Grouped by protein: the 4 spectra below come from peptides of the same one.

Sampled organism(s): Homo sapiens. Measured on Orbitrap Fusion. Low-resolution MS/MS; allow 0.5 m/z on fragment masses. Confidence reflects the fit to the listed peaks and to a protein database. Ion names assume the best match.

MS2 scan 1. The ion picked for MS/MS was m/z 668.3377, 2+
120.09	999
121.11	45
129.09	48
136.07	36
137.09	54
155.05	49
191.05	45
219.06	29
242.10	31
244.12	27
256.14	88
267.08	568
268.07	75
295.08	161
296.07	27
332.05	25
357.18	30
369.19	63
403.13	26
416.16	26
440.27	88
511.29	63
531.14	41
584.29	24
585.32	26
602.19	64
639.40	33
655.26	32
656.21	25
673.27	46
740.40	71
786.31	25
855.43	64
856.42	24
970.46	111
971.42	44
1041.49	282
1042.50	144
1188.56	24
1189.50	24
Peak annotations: 137.09 is y1-H2O, 155.05 is y1, 256.14 is y2, 267.08 is a2, 295.08 is b2, 369.19 is y3, 440.27 is y4, 511.29 is y5, 639.40 is y6, 740.40 is y7, 855.43 is y8, 856.42 is y8+i, 970.46 is y9, 971.42 is y9+i, 1041.49 is y10, 1042.50 is y10+i, 1188.56 is y11
Sequence: FFADDTQAALTK[+8.0142]
Chance of being right: 99%

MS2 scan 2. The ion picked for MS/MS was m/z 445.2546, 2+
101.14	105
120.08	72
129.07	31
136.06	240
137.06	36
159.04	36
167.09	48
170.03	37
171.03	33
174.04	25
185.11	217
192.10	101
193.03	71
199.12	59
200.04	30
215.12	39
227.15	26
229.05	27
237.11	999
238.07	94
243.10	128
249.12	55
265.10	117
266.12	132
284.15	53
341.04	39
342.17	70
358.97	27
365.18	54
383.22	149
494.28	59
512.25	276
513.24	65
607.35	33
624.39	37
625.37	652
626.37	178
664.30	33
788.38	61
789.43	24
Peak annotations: 136.06 is imm. Y, 167.09 is y1-H2O, 185.11 is y1, 237.11 is a2, 265.10 is b2, 266.12 is y2-H2O, 284.15 is y2, 365.18 is y3-H2O, 383.22 is y3, 494.28 is y4-H2O, 512.25 is y4, 513.24 is y4+i, 607.35 is y5-H2O, 625.37 is y5, 626.37 is y5+i, 788.38 is y6, 789.43 is y6+i
Sequence: TYLEVVR[+10.0083]
Chance of being right: 99%

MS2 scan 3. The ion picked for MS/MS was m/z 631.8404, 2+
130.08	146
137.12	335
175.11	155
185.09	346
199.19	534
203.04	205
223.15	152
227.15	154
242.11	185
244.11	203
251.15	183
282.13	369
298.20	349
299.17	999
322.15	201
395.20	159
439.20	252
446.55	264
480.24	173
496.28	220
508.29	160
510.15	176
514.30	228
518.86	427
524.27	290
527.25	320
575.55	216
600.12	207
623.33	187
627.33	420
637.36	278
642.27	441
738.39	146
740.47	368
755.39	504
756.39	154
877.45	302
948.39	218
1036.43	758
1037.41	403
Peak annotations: 185.09 is y1, 199.19 is a2, 227.15 is b2, 282.13 is y2-NH3, 299.17 is y2, 322.15 is y5^2, 480.24 is a5, 508.29 is b5, 518.86 is y9^2, 527.25 is y4, 575.55 is y10^2, 642.27 is y5, 738.39 is y6-NH3, 755.39 is y6, 756.39 is y6+i, 1036.43 is y9, 1037.41 is y9+i
Sequence: IISGHIDLDNR[+10.0083]
Chance of being right: 99%

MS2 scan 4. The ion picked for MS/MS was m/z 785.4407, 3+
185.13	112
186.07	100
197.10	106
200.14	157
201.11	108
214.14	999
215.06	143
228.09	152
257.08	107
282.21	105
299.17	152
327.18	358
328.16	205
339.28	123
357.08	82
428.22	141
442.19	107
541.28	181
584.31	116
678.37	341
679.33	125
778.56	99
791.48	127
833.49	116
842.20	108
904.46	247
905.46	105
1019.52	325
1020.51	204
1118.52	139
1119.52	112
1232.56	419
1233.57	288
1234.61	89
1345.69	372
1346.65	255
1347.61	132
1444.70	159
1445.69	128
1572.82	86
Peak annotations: 185.13 is y1, 197.10 is b2-NH3, 214.14 is b2, 282.21 is y2-NH3, 299.17 is y2, 327.18 is b3, 428.22 is y3, 541.28 is y4 or b5, 678.37 is y5, 679.33 is y5+i, 791.48 is y6, 842.20 is y14-H2O^2, 904.46 is y7, 905.46 is y7+i, 1019.52 is y8, 1020.51 is y8+i, 1118.52 is y9, 1119.52 is y9+i, 1232.56 is y10, 1233.57 is y10+i, 1345.69 is y11, 1346.65 is y11+i, 1444.70 is y12, 1445.69 is y12+i, 1572.82 is y13
Sequence: VNIVDLQQVINVDLIHIENR[+10.0083]
Chance of being right: 99%

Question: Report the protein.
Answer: E3 UFM1-protein ligase 1 (UFL1, O94874).

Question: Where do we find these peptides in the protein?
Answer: VNIVDLQQVINVDLIHIENR (77-96), IISGHIDLDNR (164-174), TYLEVVR (512-518), FFADDTQAALTK (560-571).

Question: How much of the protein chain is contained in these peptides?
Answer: 6% of the protein: 50 of 794 residues.